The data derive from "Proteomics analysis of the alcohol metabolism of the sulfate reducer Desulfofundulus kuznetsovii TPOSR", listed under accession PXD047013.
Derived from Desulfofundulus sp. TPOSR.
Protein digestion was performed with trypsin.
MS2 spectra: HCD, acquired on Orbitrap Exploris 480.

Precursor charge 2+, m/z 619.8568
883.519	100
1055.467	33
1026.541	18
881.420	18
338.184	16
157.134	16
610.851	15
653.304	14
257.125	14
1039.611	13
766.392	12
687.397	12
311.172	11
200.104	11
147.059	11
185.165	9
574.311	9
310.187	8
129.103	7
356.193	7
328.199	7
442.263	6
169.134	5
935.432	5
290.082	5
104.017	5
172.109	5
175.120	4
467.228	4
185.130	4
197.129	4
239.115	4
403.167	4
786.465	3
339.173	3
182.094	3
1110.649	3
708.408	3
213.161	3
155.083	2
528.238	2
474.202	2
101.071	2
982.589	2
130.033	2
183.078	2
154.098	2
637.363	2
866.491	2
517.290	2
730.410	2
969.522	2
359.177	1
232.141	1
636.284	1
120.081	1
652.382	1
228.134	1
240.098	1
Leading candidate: QAGVPVLGWVGR [99%]
Molecular formula: C57H91N17O14; Calculated monoisotopic mass: 1237.6931 Da; Error: +4.8 ppm; Matched intensity: 57%; Cleavages seen: 10 of 11; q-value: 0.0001; Neutral mass: 1237.699 Da; Residues the ladder does not order: W9-V10
Assignments:
175.120,y1
232.141,y2
517.290,y4
574.311,y5
687.397,y6
786.465,y7
883.519,y8
442.263,y8^2
982.589,y9
1039.611,y10
1110.649,y11
200.104,b2
257.125,b3
356.193,b4
866.491,y8-NH3
182.094,b2-H2O
183.078,b2-NH3
239.115,b3-H2O
240.098,b3-NH3
338.184,b4-H2O
101.071,a1
172.109,a2
328.199,a4
610.851,precursor-H2O^2
169.134,int VP-CO
185.165,int VL-CO
197.129,int VP
213.161,int VL
228.134,int AGV
652.382,int PVLGWV